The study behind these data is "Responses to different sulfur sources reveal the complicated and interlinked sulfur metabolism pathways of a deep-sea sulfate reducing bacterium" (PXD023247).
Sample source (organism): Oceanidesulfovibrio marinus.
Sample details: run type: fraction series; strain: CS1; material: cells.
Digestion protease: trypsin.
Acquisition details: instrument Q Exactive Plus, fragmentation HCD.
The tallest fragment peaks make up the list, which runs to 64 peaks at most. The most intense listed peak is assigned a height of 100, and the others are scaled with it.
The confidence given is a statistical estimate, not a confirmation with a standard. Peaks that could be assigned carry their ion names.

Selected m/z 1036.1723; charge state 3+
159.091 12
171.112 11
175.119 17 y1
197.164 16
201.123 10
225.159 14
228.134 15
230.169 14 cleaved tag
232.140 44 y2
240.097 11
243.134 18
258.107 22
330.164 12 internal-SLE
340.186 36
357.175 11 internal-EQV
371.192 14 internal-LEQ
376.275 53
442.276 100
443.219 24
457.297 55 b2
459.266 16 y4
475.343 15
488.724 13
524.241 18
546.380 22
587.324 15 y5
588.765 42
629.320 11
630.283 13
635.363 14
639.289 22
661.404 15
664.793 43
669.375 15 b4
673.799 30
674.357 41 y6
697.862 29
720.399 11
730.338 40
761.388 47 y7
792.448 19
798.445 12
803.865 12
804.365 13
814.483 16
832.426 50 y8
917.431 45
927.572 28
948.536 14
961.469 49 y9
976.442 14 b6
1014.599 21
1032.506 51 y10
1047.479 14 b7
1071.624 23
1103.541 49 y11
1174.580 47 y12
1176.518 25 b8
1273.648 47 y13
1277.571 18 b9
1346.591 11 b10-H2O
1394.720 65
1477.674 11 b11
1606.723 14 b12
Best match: [TMT6plex]-NLPDC[Carbamidomethyl]M[Oxidation]AETSLEQVVAAAEASSQNLGR [very high]
PTMs: a TMT 6/10/11-plex tag on the N-terminus, carbamidomethylation on C5 and oxidation on M6
Theoretical neutral mass: 3105.4910 Da
Error: +1.3 ppm
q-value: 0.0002
Precursor neutral mass: 3105.495 Da
Residues the ladder does not order: N1-L2, P3-D4, C5-M6, S10-L11, Q13-V14, N24-L25